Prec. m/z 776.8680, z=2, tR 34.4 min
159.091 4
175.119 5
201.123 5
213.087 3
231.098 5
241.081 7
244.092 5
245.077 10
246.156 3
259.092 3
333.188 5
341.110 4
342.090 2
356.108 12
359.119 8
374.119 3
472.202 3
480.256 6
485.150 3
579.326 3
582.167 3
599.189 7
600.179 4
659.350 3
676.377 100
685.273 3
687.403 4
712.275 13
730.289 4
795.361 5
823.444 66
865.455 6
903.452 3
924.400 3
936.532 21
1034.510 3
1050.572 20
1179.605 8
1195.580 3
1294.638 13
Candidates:
  EEDENLFPVFSAR - 99%
PTMs: none
Calculated monoisotopic mass: 1551.7205 Da
Backbone bonds with an ion: 11 of 12
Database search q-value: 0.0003
Precursor neutral mass: 1551.721 Da
Residues the ladder does not order: none
Fragment ions:
159.091 4 unknown
175.119 5 y1
201.123 5 unknown
213.087 3 unknown
231.098 5 a2
241.081 7 b2-18
244.092 5 internal EN
245.077 10 internal ED
246.156 3 y2
259.092 3 b2
333.188 5 y3
341.110 4 internal DEN-18
342.090 2 unknown
356.108 12 b3-18
359.119 8 internal DEN
374.119 3 b3
472.202 3 internal DENL
480.256 6 y4
485.150 3 b4-18
579.326 3 y5
582.167 3 unknown
599.189 7 b5-18
600.179 4 b5-17
659.350 3 y6-17
676.377 100 y6
685.273 3 unknown
687.403 4 unknown
712.275 13 b6-18
730.289 4 b6
795.361 5 unknown
823.444 66 y7
865.455 6 unknown
903.452 3 unknown
924.400 3 unknown
936.532 21 y8
1034.510 3 unknown
1050.572 20 y9
1179.605 8 y10
1195.580 3 unknown
1294.638 13 y11

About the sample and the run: Taxon: Arabidopsis thaliana. Proteins were digested with trypsin.